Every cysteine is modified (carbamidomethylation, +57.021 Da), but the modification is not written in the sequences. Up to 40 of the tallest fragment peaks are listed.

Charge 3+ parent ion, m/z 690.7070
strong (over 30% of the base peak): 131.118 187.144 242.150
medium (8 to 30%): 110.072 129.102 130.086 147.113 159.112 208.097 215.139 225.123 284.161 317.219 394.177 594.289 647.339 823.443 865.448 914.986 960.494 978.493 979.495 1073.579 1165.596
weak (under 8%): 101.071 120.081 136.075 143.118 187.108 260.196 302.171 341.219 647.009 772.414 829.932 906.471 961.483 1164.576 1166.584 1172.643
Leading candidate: LQVADNKEVLHDMFLGLK
Conf.: almost certain
Mods: none
Theoretical neutral mass: 2069.0979 Da
Matched intensity: 49%
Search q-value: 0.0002
Observed mass: 2069.099 Da
Assigned peaks: 101.071 immonium Q; 110.072 immonium H; 120.081 immonium F; 129.102 y1-H2O; 130.086 y1-NH3; 147.113 y1; 159.112 y3++; 225.123 b2-NH3; 242.150 b2; 260.196 y2; 317.219 y3; 341.219 b3; 772.414 y13++; 823.443 y7; 829.932 y14++; 865.448 y15++; 906.471 y16-NH3++; 914.986 y16++; 960.494 y8; 1073.579 y9; 1172.643 y10

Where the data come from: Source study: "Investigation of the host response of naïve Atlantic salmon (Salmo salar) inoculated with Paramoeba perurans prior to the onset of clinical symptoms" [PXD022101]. Species sampled: Salmo salar. Sample details: material: blood serum. The enzyme used for digestion was trypsin. The measurements used Q Exactive as the mass spectrometer and HCD for fragmentation.